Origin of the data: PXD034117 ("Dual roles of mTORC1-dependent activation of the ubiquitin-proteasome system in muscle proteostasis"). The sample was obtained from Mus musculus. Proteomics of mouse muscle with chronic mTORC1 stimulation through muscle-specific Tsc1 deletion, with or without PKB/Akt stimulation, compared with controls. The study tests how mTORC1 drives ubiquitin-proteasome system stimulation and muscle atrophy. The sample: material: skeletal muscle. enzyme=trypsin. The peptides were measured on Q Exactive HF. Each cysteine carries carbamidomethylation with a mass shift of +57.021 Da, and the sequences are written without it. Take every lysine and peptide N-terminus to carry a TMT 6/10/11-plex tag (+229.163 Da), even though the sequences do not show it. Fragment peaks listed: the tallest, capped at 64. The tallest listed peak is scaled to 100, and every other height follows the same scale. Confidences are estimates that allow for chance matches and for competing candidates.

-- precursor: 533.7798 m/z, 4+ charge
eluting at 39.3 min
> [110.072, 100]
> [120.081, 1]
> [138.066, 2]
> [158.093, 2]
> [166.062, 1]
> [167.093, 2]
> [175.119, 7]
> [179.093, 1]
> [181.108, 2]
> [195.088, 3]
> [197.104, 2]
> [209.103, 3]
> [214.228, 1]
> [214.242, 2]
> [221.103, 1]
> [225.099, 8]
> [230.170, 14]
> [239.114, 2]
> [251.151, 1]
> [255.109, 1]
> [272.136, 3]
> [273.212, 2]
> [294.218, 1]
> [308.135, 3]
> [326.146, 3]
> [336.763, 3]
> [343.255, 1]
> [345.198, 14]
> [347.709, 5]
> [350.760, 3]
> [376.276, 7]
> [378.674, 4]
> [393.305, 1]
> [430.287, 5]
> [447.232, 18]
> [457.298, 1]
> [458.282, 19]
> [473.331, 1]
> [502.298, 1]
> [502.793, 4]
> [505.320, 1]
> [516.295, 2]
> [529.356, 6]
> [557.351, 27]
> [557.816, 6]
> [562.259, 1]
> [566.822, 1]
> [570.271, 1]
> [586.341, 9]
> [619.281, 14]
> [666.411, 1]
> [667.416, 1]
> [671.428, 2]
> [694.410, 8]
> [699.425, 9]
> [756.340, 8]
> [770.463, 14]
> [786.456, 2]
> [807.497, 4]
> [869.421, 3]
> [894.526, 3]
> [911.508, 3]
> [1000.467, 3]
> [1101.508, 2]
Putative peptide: DLVHLSHTMLHGDGTNR (confidence 0.99)
PTMs: only the fixed ones
Molecular formula: C87[13C]4H147N28[15N]O28S
Explained intensity: 79%
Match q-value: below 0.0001
Species: Mus musculus
Observed mass: 2131.090 Da
Residues whose order the peaks leave open: G14-N16
Peaks accounted for: y1 at 175.119, y4 at 447.232, y5 at 562.259, y6 at 619.281, y7 at 756.340, y7++ at 378.674, y8 at 869.421, y9 at 1000.467, y10 at 1101.508, b1 at 345.198, b2 at 458.282, b3 at 557.351, b4 at 694.410, b4++ at 347.709, b5 at 807.497, b6 at 894.526, b7++ at 516.295, b8++ at 566.822, y1-NH3 at 158.093, y2-NH3 at 272.136, b8-H2O++ at 557.816, a2 at 430.287, a3 at 529.356, a4 at 666.411, internal-HG-CO at 167.093, internal-HG at 195.088, internal-SH-CO at 197.104, internal-HT-H2O at 221.103, internal-SH at 225.099, internal-HT at 239.114, internal-HL at 251.151, internal-SHT-H2O at 308.135, internal-SHT at 326.146, immonium H at 110.072, whole tag at 230.170